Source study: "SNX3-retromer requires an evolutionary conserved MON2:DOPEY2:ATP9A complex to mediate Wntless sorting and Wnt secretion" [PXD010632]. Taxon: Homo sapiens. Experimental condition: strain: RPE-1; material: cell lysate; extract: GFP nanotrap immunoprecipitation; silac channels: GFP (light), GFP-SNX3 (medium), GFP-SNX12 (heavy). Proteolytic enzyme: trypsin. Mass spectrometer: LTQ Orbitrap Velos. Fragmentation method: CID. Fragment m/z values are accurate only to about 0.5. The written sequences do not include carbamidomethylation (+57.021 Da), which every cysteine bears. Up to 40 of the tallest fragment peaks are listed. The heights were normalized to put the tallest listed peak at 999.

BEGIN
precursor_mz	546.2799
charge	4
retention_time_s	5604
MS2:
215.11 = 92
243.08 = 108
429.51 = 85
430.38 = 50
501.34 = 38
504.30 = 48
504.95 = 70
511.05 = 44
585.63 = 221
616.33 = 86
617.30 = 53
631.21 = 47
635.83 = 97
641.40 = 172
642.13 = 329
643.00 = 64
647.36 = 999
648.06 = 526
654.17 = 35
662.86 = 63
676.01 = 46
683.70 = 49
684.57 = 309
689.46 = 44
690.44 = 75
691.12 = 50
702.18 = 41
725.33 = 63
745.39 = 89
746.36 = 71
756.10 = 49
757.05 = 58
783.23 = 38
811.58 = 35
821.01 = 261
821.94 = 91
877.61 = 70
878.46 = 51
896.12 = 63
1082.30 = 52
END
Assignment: IEWLESHQDADIEDFK[+4.0251]AK[+4.0251]
P(correct): 99%
Modified residues: a SILAC label on K16 and a SILAC label on K18; Elemental formula: C97H136[2H]8N24O33; Bond coverage: 8 of 17; Protein's organism: Homo sapiens; Neutral mass: 2181.090 Da
Assigned peaks: 647.36 y16+++, 684.57 y17-H2O+++, 821.01 y14++, 585.63 y15+++, 641.40 y16-H2O+++, 243.08 b2, 635.83 y11-NH3++ or y11-H2O++, 215.11 a2, 745.39 y6, 616.33 y5, 690.44 y17+++, 877.61 y15++, 662.86 b11++, 501.34 y4